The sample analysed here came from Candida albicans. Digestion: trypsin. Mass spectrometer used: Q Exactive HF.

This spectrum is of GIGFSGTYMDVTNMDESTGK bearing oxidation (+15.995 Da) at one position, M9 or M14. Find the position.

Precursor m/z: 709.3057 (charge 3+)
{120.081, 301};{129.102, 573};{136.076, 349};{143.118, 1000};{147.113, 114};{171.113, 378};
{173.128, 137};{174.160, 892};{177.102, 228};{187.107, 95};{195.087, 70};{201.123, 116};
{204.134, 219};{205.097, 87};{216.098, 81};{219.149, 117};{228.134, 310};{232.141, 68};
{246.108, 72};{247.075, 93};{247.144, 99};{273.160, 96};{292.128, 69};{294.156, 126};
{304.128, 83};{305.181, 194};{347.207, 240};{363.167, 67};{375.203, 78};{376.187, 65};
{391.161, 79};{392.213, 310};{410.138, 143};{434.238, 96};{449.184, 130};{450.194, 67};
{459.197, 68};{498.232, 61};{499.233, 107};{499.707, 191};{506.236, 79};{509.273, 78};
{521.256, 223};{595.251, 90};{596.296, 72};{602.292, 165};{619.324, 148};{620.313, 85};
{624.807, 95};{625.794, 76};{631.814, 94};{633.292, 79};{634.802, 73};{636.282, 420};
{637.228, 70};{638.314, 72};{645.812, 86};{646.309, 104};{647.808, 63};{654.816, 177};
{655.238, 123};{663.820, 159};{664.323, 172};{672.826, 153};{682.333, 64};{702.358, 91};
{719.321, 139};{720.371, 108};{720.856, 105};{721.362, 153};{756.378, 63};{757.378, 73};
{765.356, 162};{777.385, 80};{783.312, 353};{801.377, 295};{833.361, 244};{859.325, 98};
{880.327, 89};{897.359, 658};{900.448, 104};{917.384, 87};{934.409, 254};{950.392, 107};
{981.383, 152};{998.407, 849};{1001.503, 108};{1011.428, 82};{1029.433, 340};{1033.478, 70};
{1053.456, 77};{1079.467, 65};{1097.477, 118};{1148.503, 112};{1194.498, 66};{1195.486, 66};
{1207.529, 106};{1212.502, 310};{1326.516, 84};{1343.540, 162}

The peptide is GIGFSGTYMDVTNM(+15.99)DESTGK, with the modification on M14. Checked against y(7) at 783.312, y(8) at 897.359 and y(9) at 998.407: M14 fits, no fit for M9.

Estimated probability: 99%
Identified fragments: 120.08 = immonium F, 129.10 = y(1)-H2O, 136.08 = immonium Y, 143.12 = a(2), 147.11 = y(1), 171.11 = b(2), 173.13 = VT-CO internal, 177.10 = GF-CO internal, 187.11 = y(2)-NH3, 201.12 = VT internal, 204.13 = y(2), 205.10 = GF internal, 216.10 = TN internal, 228.13 = b(3), 246.11 = SGT internal, 247.08 = MD internal, 292.13 = GFS internal, 305.18 = y(3), 347.21 = a(4), 375.20 = b(4), 392.21 = y(4), 410.14 = YMD internal, 449.18 = y(8)²⁺, 499.71 = y(9)²⁺, 521.26 = y(5), 602.29 = b(7)-H2O, 636.28 = y(6), 719.32 = y(7)-CH4SO, 765.36 = b(8)-H2O, 783.31 = y(7), 833.36 = y(8)-CH4SO, 880.33 = y(8)-NH3, 897.36 = y(8), 934.41 = y(9)-CH4SO, 981.38 = y(9)-NH3, 998.41 = y(9), 1011.43 = b(10)-H2O, 1029.43 = b(10), 1033.48 = y(10)-CH4SO, 1079.47 = y(10)-H2O, 1097.48 = y(10), 1148.50 = y(11)-CH4SO, 1194.50 = y(11)-H2O, 1195.49 = y(11)-NH3, 1212.50 = y(11), 1326.52 = y(12)-NH3, 1343.54 = y(12)